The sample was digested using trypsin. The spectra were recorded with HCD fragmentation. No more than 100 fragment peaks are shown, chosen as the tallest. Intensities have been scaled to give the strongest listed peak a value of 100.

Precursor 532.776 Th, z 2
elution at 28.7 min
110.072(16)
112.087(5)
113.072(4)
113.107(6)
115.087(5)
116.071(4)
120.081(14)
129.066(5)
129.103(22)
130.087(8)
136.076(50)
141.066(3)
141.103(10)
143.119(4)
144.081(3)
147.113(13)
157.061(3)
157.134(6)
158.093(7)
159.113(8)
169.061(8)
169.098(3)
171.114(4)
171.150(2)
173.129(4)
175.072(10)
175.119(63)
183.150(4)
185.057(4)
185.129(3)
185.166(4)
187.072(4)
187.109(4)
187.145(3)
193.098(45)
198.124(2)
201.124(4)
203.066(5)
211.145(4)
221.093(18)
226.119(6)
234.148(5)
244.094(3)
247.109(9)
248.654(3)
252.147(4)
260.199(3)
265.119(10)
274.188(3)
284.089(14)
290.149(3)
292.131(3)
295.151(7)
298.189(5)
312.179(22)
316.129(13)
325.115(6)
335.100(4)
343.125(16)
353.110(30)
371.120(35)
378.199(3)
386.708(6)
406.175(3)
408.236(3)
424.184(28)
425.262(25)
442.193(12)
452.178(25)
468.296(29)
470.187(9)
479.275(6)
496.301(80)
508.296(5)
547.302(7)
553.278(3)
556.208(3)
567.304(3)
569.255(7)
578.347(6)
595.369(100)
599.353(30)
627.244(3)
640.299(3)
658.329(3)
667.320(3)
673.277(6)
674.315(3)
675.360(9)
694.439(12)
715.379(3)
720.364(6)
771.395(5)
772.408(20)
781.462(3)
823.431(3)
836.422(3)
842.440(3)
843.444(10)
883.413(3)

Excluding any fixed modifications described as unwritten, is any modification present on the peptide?
The answer is yes: cyclisation to pyroglutamate on the N-terminus.

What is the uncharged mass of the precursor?
Taking the proton mass 1.00728 off the m/z and then multiplying by 2 gives 1063.537 Da.

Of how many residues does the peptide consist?
10 amino acid residues.

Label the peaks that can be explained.
y1 +R: 175.119
y2 +H: 312.179
y3 +L: 425.262
y4 +A: 496.301
y5 +V: 595.369
y5++: 298.189
y6 +V: 694.439
y7 +S: 781.462
b2 +[-17.0265]-QG: 169.061
b3 +D: 284.089
b4 +S: 371.120
b5 +V: 470.187
b6 +V: 569.255
b7 +A: 640.299
y1-NH3: 158.093
y2-NH3: 295.151
y3-NH3: 408.236
y4-NH3: 479.275
y5-NH3: 578.347
b4-H2O: 353.110
b5-H2O: 452.178
a2: 141.066
a4: 343.125
a5: 442.193
internal VA-CO: 143.119
internal AL-CO: 157.134
internal SV-CO: 159.113
internal SV-H2O: 169.098
internal VA: 171.114
internal DS-CO: 175.072
internal DS-H2O: 185.057
internal AL: 185.129
internal SV: 187.109
internal DS: 203.066
immonium H: 110.072
immonium R-NH3: 112.087

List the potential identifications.
[-17.0265]-QGDSVVALHR (99%)
Probable co-eluting peptide: GYAGDPLVDR, 2+, precursor 531.76. Ions: b2 221.093, y2 290.149, b3 292.131, y5 599.353, b7 674.315, y8 842.440